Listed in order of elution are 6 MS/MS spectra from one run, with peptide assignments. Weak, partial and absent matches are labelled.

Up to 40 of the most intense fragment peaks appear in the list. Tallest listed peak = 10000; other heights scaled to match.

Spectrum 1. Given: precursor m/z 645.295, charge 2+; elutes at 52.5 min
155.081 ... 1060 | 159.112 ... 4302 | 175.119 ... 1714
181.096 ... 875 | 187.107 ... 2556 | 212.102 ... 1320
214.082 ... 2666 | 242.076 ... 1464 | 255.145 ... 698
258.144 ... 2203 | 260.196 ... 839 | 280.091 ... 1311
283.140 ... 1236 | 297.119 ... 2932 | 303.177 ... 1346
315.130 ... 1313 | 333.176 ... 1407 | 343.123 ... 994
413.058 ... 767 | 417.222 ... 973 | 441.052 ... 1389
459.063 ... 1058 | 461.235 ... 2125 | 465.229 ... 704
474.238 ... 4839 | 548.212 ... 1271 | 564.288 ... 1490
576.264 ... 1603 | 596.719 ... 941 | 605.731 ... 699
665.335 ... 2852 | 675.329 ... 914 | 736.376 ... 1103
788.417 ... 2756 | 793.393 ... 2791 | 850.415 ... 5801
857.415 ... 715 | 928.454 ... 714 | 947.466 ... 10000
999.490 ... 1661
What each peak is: none made
Possible sequences: not identified

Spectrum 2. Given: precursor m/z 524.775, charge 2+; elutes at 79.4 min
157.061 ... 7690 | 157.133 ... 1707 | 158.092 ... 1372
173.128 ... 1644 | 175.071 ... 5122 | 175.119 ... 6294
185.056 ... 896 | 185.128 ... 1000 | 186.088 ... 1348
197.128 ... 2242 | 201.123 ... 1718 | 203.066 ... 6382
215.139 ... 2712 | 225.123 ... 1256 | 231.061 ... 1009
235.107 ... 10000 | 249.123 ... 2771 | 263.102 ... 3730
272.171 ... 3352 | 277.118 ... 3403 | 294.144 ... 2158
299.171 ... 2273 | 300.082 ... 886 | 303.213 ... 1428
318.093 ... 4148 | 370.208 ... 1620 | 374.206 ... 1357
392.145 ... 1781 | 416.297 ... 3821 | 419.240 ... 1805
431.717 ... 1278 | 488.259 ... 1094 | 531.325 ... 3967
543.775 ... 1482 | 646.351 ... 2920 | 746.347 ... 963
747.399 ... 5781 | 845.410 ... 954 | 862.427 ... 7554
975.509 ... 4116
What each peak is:
* 294.144 = y2 +FQ
* 185.128 = b2 +AL
* 299.171 = b3 +N
* 370.208 = b4 +A
* 277.118 = y2-NH3
* 157.133 = a2
Possible sequences:
1. ALNAVQASFQ (prob. 35%)
2. QLQDEFLR (prob. 15%)
3. something unlisted (prob. 50%)
Looks chimeric with: SDDFELDTDDLKR (3+, m/z 523.57): y1 175.119, b2 203.066, y2 303.213, b3 318.093, y3 416.297, y4 531.325, y5 646.351, y6 747.399, y7 862.427, y8 975.509

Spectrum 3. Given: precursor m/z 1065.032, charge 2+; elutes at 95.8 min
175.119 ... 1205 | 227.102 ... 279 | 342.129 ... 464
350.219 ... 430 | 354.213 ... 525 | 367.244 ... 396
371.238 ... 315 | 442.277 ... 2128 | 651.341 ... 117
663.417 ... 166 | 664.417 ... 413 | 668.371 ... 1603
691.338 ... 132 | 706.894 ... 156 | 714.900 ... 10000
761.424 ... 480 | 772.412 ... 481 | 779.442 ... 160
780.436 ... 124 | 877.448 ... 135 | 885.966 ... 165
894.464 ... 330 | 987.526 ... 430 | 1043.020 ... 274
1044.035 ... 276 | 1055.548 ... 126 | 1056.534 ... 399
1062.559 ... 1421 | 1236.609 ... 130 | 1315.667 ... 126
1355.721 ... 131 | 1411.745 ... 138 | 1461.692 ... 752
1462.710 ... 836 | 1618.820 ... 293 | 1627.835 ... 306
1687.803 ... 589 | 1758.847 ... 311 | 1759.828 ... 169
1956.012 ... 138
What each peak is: none made
Possible sequences: no reliable match

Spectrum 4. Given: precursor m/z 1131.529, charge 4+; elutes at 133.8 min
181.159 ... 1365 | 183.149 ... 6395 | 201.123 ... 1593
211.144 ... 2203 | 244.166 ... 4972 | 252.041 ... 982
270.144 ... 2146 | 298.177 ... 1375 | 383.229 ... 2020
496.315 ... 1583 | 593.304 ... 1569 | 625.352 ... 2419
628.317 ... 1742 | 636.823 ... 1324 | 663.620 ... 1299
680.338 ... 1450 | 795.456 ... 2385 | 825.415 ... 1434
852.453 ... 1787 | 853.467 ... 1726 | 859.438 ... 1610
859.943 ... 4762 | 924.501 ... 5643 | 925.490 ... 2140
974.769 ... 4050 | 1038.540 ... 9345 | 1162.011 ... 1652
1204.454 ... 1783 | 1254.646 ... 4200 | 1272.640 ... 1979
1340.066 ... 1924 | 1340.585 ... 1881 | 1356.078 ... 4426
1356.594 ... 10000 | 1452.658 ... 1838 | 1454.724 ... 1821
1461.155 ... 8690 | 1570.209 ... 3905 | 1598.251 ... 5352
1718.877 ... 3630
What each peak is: none made
Possible sequences: no confident match

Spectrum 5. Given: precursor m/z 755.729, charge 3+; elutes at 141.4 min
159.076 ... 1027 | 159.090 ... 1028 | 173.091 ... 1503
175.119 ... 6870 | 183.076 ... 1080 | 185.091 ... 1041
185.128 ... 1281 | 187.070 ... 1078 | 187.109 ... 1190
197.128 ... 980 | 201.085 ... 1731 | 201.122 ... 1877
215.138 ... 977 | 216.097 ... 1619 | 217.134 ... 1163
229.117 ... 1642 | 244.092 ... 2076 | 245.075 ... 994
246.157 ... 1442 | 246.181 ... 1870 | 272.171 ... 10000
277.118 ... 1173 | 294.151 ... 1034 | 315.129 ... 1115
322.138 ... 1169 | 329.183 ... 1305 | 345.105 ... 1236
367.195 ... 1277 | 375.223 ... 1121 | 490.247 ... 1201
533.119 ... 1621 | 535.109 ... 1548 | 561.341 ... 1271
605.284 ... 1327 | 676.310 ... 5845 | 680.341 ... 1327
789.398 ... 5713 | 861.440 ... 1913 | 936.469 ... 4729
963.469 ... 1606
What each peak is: none made
Possible sequences: no confident match

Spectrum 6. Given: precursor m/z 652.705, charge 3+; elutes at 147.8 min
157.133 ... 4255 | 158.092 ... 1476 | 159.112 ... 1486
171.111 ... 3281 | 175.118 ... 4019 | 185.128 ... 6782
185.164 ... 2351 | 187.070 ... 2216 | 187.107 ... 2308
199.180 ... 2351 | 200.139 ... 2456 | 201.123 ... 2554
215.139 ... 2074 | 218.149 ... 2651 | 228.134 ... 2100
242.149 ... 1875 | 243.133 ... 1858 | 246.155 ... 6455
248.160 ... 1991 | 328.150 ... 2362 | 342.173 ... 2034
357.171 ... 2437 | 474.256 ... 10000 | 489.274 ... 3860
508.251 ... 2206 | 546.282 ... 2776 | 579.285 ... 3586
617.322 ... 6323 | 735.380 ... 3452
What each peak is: none made
Possible sequences: unassigned

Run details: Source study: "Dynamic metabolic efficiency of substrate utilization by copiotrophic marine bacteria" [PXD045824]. Species listed for the study: Alteromonas macleodii and Ruegeria pomeroyi DSS-3. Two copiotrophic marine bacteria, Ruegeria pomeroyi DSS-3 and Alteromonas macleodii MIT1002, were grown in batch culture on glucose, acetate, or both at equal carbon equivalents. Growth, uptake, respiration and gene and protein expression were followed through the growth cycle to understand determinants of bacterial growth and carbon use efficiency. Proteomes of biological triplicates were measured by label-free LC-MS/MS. Sample details: strain: DSS-3; material: cells; medium: acetate. Protein cleavage by trypsin. The data come from Orbitrap Fusion.